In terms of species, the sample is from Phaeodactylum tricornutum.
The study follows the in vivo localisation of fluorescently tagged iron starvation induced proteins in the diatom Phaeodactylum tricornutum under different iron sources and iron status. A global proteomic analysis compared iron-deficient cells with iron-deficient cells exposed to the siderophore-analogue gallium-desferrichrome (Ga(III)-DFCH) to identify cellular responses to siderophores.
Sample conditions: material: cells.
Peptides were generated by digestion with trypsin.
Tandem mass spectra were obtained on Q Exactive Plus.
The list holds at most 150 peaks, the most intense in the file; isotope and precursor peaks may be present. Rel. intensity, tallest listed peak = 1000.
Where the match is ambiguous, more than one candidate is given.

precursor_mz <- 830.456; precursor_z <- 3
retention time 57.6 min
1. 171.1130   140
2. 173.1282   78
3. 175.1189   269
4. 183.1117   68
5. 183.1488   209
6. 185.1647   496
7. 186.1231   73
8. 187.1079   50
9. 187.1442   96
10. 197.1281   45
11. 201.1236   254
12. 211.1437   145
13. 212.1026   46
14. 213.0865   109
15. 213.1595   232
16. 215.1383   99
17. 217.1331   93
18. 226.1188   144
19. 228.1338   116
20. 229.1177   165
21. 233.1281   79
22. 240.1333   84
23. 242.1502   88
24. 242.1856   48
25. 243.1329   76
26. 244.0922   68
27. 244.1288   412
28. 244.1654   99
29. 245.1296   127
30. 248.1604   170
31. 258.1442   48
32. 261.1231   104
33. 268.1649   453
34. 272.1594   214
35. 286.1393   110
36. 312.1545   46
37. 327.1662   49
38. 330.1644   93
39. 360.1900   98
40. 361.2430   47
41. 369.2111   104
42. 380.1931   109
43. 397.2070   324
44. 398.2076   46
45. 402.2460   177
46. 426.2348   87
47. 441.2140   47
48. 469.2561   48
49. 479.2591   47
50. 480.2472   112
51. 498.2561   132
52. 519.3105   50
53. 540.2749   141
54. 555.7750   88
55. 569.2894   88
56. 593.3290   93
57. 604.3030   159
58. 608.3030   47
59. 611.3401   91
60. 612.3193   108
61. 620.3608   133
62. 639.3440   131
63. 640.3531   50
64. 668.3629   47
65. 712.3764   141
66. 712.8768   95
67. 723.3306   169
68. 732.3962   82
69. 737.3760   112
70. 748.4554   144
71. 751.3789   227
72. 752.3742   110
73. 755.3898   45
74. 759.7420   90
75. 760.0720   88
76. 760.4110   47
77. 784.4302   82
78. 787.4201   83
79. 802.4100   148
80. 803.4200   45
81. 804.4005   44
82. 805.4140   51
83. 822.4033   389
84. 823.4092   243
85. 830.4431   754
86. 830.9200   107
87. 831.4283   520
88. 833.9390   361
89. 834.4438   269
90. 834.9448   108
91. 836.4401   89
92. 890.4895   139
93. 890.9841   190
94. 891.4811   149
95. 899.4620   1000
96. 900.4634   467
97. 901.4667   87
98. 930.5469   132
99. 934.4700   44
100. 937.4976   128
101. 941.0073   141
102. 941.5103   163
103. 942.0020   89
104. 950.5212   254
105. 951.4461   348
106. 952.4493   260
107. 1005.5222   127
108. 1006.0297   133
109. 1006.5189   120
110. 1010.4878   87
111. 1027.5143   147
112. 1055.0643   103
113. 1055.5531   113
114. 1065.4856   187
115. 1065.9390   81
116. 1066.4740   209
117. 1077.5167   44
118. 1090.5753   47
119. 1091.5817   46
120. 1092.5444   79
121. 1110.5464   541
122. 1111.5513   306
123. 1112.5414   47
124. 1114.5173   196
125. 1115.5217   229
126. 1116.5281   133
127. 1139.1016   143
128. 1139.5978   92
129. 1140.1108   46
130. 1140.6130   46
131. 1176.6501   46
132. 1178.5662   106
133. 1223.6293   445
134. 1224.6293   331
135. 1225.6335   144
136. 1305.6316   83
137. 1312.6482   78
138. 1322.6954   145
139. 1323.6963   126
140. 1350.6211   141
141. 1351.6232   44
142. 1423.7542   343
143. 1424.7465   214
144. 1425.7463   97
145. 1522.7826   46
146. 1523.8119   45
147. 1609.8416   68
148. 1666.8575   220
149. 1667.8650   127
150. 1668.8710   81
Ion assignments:
248.1604 y2+ +TK
361.2430 y3+ +L
519.3105 y5+ +GT
620.3608 y6+ +T
748.4554 y7+ +K
950.5212 y9+ +SD
1110.5464 y10+ +C(cam)
555.7750 y10++
1223.6293 y11+ +I
612.3193 y11++
1322.6954 y12+ +V
1423.7542 y13+ +T
712.3764 y13++
1609.8416 y15+ +SV
1666.8575 y16+ +G
833.9390 y16++
890.4895 y17++ +L
941.0073 y18++ +T
1005.5222 y19++ +E
1055.0643 y20++ +V
1090.5753 y21++ +A
1139.1016 y22++ +P
759.7420 y22+++
213.1595 b2+ +VL
1092.5444 y10-H2O+
185.1647 a2+
226.1188 internal GSV-H2O
240.1333 internal LGS-H2O
244.1288 internal GSV
258.1442 internal LGS
268.1649 internal PAV
272.1594 internal TLG
312.1545 internal VET-H2O
330.1644 internal VET
397.2070 internal PAVE
498.2561 internal PAVET
611.3401 internal PAVETL
398.2076 internal PAVE isotope
712.8768 y13++ isotope
760.0720 y22+++ isotope
760.4110 y22+++ 2nd isotope
834.4438 y16++ isotope
834.9448 y16++ 2nd isotope
890.9841 y17++ isotope
891.4811 y17++ 2nd isotope
941.5103 y18++ isotope
1006.0297 y19++ isotope
1111.5513 y10+ isotope
1139.5978 y22++ isotope
1224.6293 y11+ isotope
1225.6335 y11+ 2nd isotope
1323.6963 y12+ isotope
1424.7465 y13+ isotope
1425.7463 y13+ 2nd isotope
1667.8650 y16+ isotope
1668.8710 y16+ 2nd isotope
Peptide call: VLPAVETLGSVTVIC(cam)SDKTGTLTK
Assignment confidence: 0.99
Runners-up: none found
Mods: carbamidomethylation on C15 | Chemical formula: C108H189N27O37S | Bond coverage: 18 of 23 | Protein's organism: Phaeodactylum tricornutum | Order not shown by the fragments: V1-L2, S10-V11, S16-D17, G20-T21, T23-K24
Probable co-eluting peptide: FPLNDC(cam)GYYDKYEAFSDINR, charge 3, m/z 829.70; its peaks: y1+ 175.1189, b2+ 245.1296, y3+ 402.2460, y5+ 604.3030, y8+ 951.4461, y9+ 1114.5173